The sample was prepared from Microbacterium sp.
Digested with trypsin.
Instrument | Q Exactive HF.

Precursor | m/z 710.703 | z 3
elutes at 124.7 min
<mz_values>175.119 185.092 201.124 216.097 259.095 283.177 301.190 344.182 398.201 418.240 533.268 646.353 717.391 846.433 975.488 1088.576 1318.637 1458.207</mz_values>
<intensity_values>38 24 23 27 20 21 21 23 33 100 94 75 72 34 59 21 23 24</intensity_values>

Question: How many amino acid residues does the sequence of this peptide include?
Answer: It contains 21 residues.

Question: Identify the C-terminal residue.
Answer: It is arginine (R).

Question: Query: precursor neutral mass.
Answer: Taking the proton mass 1.00728 off the m/z and then multiplying by 3 gives 2129.087 Da.

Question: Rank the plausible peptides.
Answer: {"GGTLSPSIVTELEEALDTAAR": "99%"}

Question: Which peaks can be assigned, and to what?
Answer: 175.119 -> y1, 185.092 -> int SP, 201.124 -> int LS, 216.097 -> b3, 259.095 -> int EE, 344.182 -> int TEL, 398.201 -> b5-H2O, 418.240 -> y4, 533.268 -> y5, 646.353 -> y6, 717.391 -> y7, 846.433 -> y8, 975.488 -> y9, 1088.576 -> y10, 1318.637 -> y12

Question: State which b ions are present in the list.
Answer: b3.

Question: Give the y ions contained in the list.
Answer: y1, y4, y5, y6, y7, y8, y9, y10 and y12.

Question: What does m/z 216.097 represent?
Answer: m/z 216.097 is due to b3, that is, the first 3 residues (GGT), charge 1+.